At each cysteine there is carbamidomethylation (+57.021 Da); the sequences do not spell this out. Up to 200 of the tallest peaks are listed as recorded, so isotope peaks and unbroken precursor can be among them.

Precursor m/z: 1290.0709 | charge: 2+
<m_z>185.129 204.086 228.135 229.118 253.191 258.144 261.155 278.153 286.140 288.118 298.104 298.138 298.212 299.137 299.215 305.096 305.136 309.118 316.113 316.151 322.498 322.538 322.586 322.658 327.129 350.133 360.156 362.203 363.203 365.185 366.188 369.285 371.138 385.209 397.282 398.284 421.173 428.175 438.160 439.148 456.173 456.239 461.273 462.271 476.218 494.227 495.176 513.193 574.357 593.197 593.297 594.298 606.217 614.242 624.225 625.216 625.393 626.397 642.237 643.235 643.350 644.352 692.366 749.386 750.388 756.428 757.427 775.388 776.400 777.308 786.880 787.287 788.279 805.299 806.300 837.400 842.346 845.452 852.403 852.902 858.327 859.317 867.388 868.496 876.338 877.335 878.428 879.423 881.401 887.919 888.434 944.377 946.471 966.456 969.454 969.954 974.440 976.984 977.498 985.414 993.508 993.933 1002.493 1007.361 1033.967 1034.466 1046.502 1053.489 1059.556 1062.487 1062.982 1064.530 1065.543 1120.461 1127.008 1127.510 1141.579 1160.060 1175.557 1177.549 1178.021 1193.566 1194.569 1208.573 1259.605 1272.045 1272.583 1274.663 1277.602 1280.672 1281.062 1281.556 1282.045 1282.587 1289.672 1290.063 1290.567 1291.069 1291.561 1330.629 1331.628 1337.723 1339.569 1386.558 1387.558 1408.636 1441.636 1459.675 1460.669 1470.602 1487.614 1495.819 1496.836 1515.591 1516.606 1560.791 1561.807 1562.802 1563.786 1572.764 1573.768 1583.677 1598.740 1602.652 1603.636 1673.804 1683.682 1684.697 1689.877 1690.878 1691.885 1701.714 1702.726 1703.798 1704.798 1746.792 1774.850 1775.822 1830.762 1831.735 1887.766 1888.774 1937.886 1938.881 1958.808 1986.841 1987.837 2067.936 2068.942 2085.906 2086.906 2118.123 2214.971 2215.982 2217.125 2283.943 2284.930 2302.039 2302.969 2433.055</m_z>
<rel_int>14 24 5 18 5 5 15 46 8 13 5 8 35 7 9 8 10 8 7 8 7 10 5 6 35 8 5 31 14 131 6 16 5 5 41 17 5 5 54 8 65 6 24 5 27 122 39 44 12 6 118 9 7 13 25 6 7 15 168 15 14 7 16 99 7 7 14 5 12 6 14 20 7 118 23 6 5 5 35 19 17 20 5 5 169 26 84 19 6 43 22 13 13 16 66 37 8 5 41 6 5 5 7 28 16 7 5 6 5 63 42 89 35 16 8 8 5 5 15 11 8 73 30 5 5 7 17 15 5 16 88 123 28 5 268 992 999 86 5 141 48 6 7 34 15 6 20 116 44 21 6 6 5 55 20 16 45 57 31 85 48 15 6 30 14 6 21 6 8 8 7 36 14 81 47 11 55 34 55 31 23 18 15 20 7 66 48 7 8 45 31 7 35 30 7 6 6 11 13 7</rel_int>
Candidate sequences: {"[Gln->pyro-Glu]-QNTEGEYAMLEHESVEGVVESMK": "very strong, 99%"}
Modifications: cyclisation to pyroglutamate on the N-terminus
Monoisotopic mass: 2578.1203 Da
Error: +2.7 ppm
Backbone bonds with an ion: 19 of 22
Precursor neutral mass: 2578.127 Da
Annotation:
mz,ion
229.118,VE internal
278.153,y2
286.140,VEG internal
288.118,TEG internal
298.104,EGE-H2O internal
298.138,ESV-H2O internal
299.137,a3
309.118,b3-H2O
316.113,EGE internal
316.151,ESV internal
327.129,b3
350.133,GEY internal
365.185,y3
366.188,y3 M+1
385.209,VEGV internal
421.173,GEYA internal
428.175,a4
438.160,b4-H2O
439.148,b4-NH3
456.173,b4
476.218,y4-H2O
494.227,y4
513.193,b5
593.297,y5
594.298,y5 M+1
614.242,a6
624.225,b6-H2O
625.216,b6-NH3
642.237,b6
643.235,b6 M+1
692.366,y6
749.386,y7
750.388,y7 M+1
777.308,a7
786.880,y14 2+
787.287,b7-H2O
788.279,b7-NH3
805.299,b7
806.300,b7 M+1
842.346,b15-H2O 2+
852.403,y15 2+
852.902,y15 2+ M+1
858.327,b8-H2O
859.317,b8-NH3
876.338,b8
877.335,b8 M+1
878.428,y8
887.919,y16 2+
944.377,b17 2+
969.454,y17 2+
969.954,y17 2+ M+1
977.498,y9
985.414,b18-NH3 2+
993.933,b18 2+
1033.967,y18 2+
1034.466,y18 2+ M+1
1053.489,y19-H2O 2+
1062.487,y19 2+
1062.982,y19 2+ M+1
1064.530,y10
1065.543,y10 M+1
1120.461,b10
1127.008,y20 2+
1127.510,y20 2+ M+1
1175.557,y11-H2O
1193.566,y11
1194.569,y11 M+1
1281.062,p-H2O 2+
1281.556,p-H2O 2+ M+1
1290.063,p 2+
1290.567,p 2+ M+1
1291.069,p 2+ M+2
1291.561,p 2+ M+3
1330.629,y12
1331.628,y12 M+1
1386.558,b12
1387.558,b12 M+1
1459.675,y13
1460.669,y13 M+1
1487.614,a13
1515.591,b13
1516.606,b13 M+1
1572.764,y14
1573.768,y14 M+1
1602.652,b14
1683.682,b15-H2O
1684.697,b15-H2O M+1
1701.714,b15
1702.726,b15 M+1
1703.798,y15
1704.798,y15 M+1
1774.850,y16
1830.762,b16
1887.766,b17
1888.774,b17 M+1
1937.886,y17
1938.881,y17 M+1
1986.841,b18
1987.837,b18 M+1
2085.906,b19
2086.906,b19 M+1
2214.971,b20
2215.982,b20 M+1

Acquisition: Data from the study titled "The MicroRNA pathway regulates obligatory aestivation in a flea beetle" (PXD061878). Derived from Psylliodes chrysocephalus. Conditions of this sample: material: whole body, adult females (pool of 4). Peptides were generated by digestion with trypsin. MS instrument: Q Exactive | fragmentation: HCD.